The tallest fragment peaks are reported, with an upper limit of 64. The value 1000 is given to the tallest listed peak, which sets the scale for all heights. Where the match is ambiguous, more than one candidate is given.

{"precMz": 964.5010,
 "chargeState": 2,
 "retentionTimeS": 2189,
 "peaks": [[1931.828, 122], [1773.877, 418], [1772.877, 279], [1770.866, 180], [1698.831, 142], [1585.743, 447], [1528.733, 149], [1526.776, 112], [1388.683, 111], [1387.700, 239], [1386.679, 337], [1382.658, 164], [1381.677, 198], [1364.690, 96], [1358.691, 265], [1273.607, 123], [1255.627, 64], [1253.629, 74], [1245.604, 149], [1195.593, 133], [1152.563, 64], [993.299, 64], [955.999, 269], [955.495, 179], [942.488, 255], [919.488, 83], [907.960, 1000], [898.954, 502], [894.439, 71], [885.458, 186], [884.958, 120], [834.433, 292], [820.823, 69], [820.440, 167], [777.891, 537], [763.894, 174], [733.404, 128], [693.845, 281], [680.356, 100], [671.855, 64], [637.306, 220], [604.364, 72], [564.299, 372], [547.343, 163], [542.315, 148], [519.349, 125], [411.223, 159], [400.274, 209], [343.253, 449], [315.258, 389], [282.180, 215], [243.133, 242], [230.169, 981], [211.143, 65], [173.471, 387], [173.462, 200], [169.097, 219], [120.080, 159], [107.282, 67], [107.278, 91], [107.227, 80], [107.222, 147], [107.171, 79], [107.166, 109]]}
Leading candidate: [+229.1629]-IGFGEC[+57.0215]TGTVLPALEL plus a sodium ion in place of a proton (+21.982 Da), site not determined (40%)
Observed mass: 1926.987 Da
Explained peaks: 564.299 y5, 1195.593 y11, 1381.677 y13, 1528.733 y14, 1585.743 y15, 343.253 b1, 400.274 b2, 547.343 b3, 604.364 b4, 733.404 b5, 1152.563 b9, 1364.690 b11, 315.258 a1, 519.349 a3, 955.495 prec-H2O 2+, 955.999 prec-NH3 2+, 282.180 internal LPA, 120.080 Imm-F, 230.169 whole tag

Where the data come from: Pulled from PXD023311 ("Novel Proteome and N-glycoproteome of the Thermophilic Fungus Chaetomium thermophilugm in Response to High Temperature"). The sample was prepared from Thermochaetoides thermophila. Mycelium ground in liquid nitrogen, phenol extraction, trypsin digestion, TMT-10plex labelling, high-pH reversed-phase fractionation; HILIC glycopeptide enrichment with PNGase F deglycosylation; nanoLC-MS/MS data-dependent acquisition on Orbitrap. Sample conditions: strain: CGMCC 3.17990; material: mycelium; medium: CCM medium; time: 3 days growth; temperature: 30, 50 and 55 °C mixed in one TMT set; fraction: 5. The protein sample was treated with trypsin for digestion. MS/MS on Q Exactive Plus, fragmentation by HCD.